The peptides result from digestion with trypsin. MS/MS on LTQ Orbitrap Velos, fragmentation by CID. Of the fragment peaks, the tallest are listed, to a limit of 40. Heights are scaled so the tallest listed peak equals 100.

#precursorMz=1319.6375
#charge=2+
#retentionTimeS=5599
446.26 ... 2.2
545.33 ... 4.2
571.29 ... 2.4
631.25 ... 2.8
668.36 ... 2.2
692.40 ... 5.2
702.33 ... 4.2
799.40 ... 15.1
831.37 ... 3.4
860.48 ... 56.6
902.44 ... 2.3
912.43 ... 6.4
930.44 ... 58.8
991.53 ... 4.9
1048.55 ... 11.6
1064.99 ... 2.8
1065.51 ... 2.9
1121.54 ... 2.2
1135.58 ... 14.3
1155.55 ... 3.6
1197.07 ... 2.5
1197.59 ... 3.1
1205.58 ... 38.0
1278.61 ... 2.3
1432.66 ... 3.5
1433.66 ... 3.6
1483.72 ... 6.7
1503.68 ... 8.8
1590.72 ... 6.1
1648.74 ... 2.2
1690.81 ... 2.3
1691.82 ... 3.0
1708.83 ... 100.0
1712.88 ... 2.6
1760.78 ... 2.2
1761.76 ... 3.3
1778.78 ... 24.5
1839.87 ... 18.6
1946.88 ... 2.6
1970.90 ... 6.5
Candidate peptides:
* VEPAISAMMPQYNASGMPAFVEGIK (prob. 99%)
Modifications: none; Chemical formula: C117H184N28O35S3; Precursor error: -1.4 ppm; Share of listed intensity explained: 95%; Cleavages seen: 15 of 24; Neutral mass: 2637.260 Da; Stretches of unproven order: V1-E2, P3-A4, S6-A7, P10-Q11, Y12-N13, P18-A19, E22-K25
Peak annotations:
- y4, 446.26
- y5, 545.33
- y6, 692.40
- y8, 860.48
- y9, 991.53
- y10, 1048.55
- y11, 1135.58
- y14, 1483.72
- y16, 1708.83
- y17, 1839.87
- y18, 1970.90
- y20 2+, 1064.99
- y21 2+, 1121.54
- y23 2+, 1205.58
- b7, 668.36
- b8, 799.40
- b9, 930.44
- b11, 1155.55
- b13, 1432.66
- b14, 1503.68
- b15, 1590.72
- b17, 1778.78
- b19, 1946.88
- y16-H2O, 1690.81
- y16-NH3, 1691.82
- y23-NH3 2+, 1197.07
- b9-H2O, 912.43
- b17-H2O, 1760.78
- b17-NH3, 1761.76
- a9, 902.44
- int(PAISAM), 571.29
- b13 M+1, 1433.66